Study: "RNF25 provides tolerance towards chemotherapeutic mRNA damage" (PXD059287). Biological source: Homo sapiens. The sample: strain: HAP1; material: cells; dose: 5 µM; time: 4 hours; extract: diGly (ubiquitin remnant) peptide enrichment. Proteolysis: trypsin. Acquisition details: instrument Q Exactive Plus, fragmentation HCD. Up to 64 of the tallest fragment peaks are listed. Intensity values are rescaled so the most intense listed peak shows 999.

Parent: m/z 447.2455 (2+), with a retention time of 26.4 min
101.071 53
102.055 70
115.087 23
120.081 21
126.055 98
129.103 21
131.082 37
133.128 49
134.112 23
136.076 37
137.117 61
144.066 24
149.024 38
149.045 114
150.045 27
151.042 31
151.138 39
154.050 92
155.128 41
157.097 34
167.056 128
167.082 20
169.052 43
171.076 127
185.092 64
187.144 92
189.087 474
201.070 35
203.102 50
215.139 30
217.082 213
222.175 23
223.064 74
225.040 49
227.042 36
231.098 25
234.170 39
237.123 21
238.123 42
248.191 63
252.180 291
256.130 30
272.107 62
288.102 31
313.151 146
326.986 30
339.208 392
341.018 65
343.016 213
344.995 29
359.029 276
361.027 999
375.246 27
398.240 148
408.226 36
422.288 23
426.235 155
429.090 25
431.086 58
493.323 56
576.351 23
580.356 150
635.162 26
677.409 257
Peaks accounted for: y1 = 155.128, y2 = 252.180, y4 = 422.288, y5 = 493.323, y6 = 580.356, y7 = 677.409, y7++ = 339.208, b2 = 217.082, y1-H2O = 137.117, y2-H2O = 234.170, a2 = 189.087, int PSA = 256.130, int PSAG = 313.151, int PSAGI = 426.235, imm. E = 102.055
Ranking: {"SEPSAGIPK(+8.01)": "firm"}
Calculated mass: 892.4745 Da
Precursor error: +2.1 ppm
Backbone bonds with an ion: 6 of 8
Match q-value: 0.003
Source protein: Protein PRRC2C (PRRC2C, Q9Y520)
Protein positions: 940-948